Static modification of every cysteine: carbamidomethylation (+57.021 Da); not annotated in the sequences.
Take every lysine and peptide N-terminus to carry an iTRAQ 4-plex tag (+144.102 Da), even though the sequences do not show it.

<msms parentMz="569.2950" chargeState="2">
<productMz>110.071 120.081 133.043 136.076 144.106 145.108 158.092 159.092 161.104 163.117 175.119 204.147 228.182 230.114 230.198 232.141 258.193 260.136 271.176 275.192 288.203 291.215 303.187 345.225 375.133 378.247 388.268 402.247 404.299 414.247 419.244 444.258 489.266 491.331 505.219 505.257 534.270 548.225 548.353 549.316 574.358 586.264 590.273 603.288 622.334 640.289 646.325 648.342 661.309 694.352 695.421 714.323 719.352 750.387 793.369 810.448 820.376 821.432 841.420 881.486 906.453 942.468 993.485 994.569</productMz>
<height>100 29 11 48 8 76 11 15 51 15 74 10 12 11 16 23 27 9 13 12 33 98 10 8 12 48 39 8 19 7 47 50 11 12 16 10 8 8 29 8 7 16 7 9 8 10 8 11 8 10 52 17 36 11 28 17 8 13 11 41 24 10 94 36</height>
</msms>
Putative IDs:
1) SICVDMLR: confident
PTMs: only the fixed ones; Formula: C44[13C]3H84N13[15N]O14S2; Monoisotopic mass: 1136.5804 Da; Intensity explained: 28%; Source protein: Tetratricopeptide repeat protein 29 (Ttc29, Q80VM3); Measured neutral mass: 1136.575 Da
Ions assigned: 133.043 is immonium C(cam); 145.108 is cleaved tag; 158.092 is y1-NH3; 175.119 is y1; 204.147 is a1; 232.141 is b1; 271.176 is y2-NH3; 288.203 is y2; 345.225 is b2; 375.133 is CVD internal; 419.244 is y3; 505.257 is b3; 534.270 is y4; 719.352 is b5; 793.369 is y6; 906.453 is y7

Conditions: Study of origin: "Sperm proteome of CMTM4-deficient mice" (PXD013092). Species of origin: Mus musculus. Experimental condition: material: sperm; itraq mix: Cmtm4 knockout and wild type. Peptides were produced with trypsin as the protease. Measured on Q Exactive.